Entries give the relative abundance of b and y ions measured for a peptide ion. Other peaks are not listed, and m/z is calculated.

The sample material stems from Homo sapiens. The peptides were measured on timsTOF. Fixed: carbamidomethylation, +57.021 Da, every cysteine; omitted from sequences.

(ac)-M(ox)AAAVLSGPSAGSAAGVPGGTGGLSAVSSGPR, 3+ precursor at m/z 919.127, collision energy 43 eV
728.381;81 "y17++"
759.371;41 "b8+"
799.418;56 "y19++"
871.445;39 "y21++"
943.455;67 "b10+"
950.480;33 "y23++"
1014.492;58 "b11+"
1071.033;100 "y26++"
1071.514;36 "b12+"
1299.665;28 "y15+"
1300.620;51 "b15+"

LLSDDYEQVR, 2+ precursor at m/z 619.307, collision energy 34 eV
314.207;54 "b3+"
402.246;74 "y3+"
531.289;72 "y4+"
544.261;6 "b5+"
694.352;86 "y5+"
809.379;100 "y6+"
924.406;94 "y7+"
1011.438;78 "y8+"
1124.522;31 "y9+"

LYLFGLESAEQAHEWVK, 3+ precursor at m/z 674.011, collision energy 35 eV
277.155;43 "b2+"
390.239;55 "b3+"
432.261;28 "y3+"
561.303;16 "y4+"
594.329;26 "b5+"
657.310;41 "y11++"
698.362;29 "y5+"
713.852;48 "y12++"
730.364;37 "b13++"
742.362;100 "y13++"
769.399;33 "y6+"
897.458;25 "y7+"
994.524;13 "b9+"
1026.500;24 "y8+"
1097.537;26 "y9+"
1184.569;10 "y10+"

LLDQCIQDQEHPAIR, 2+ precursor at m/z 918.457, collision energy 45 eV
342.202;53 "b3+"
456.293;50 "y4+"
470.261;100 "b4+"
593.352;92 "y5+"
722.394;35 "y6+"
743.376;76 "b6+"
850.453;44 "y7+"
871.434;30 "b7+"
965.480;54 "y8+"
986.461;41 "b8+"
1093.538;42 "y9+"
1206.623;80 "y10+"
1366.653;60 "y11+"
1380.621;34 "b11+"
1609.739;64 "y13+"

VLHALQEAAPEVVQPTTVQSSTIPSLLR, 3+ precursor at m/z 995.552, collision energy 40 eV
288.203;43 "y2+"
401.287;35 "y3+"
421.256;51 "b4+"
551.317;55 "y10++"
580.309;34 "b11++"
585.372;100 "y5+"
629.843;29 "b12++"
679.377;49 "b13++"
698.456;22 "y6+"
743.407;72 "b14++"
750.425;39 "y14++"
791.441;37 "b7+"
799.504;27 "y7+"
814.454;84 "y15++"
862.478;35 "b8+"
886.536;25 "y8+"
892.981;45 "b17++"
933.515;57 "b9+"
942.515;68 "b18++"
973.568;34 "y9+"
1026.570;35 "y19++"
1050.060;38 "b20++"
1101.626;48 "y10+"
1159.611;31 "b11+"
1200.642;38 "b23++"
1258.679;12 "b12+"
1357.747;28 "b13+"
1485.806;12 "b14+"

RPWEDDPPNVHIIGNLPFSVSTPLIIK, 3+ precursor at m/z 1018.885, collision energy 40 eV
569.283;90 "b4+"
583.418;57 "y5+"
672.310;82 "b11++"
684.310;26 "b5+"
785.394;100 "b13++"
799.337;52 "b6+"
896.390;57 "b7+"
927.468;83 "b16++"
1107.485;98 "b9+"
1206.554;35 "b10+"

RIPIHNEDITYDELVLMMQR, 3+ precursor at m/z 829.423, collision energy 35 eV
270.192;42 "b2+"
303.178;40 "y2+"
309.198;42 "b5++"
367.245;25 "b3+"
430.741;41 "b7++"
434.218;26 "y3+"
445.751;33 "y7++"
480.329;67 "b4+"
488.254;100 "b8++"
544.796;40 "b9++"
565.258;38 "y4+"
595.320;82 "b10++"
617.388;31 "b5+"
676.852;48 "b11++"
678.343;91 "y5+"
731.431;49 "b6+"
734.365;42 "b12++"
777.411;69 "y6+"
798.886;39 "b13++"
855.428;50 "b14++"
860.474;12 "b7+"
890.495;27 "y7+"
904.963;50 "b15++"
935.440;30 "y15++"
961.505;39 "b16++"
975.501;39 "b8+"
1003.969;17 "y16++"
1019.538;10 "y8+"
1027.025;16 "b17++"
1060.511;27 "y17++"
1088.585;13 "b9+"
1092.545;23 "b18++"
1134.565;22 "y9+"
1156.574;44 "b19++"
1189.632;14 "b10+"
1297.628;7 "y10+"
1398.676;23 "y11+"
1467.723;20 "b12+"

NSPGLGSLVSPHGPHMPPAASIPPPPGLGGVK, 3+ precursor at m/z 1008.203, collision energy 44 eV
411.248;68 "y9++"
627.382;76 "y7+"
724.435;61 "y8+"
784.886;94 "b16++"
821.488;28 "y9+"
912.479;39 "b10+"
918.541;20 "y10+"
1007.538;78 "y21++"
1009.531;72 "b11+"
1031.625;65 "y11+"
1053.033;69 "b22++"
1249.173;41 "y26++"
1277.684;54 "y27++"
1454.837;100 "y16+"

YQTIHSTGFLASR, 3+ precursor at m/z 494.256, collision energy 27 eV
333.188;93 "y3+"
393.177;33 "b3+"
446.272;94 "y4+"
488.254;79 "y9++"
544.796;76 "y10++"
593.341;28 "y5+"
595.320;100 "y11++"
610.309;56 "b11++"
643.320;34 "b5+"
650.362;40 "y6+"
659.349;27 "y12++"
751.410;79 "y7+"
838.442;98 "y8+"
888.421;48 "b8+"
975.501;24 "y9+"
1035.489;16 "b9+"
1088.585;51 "y10+"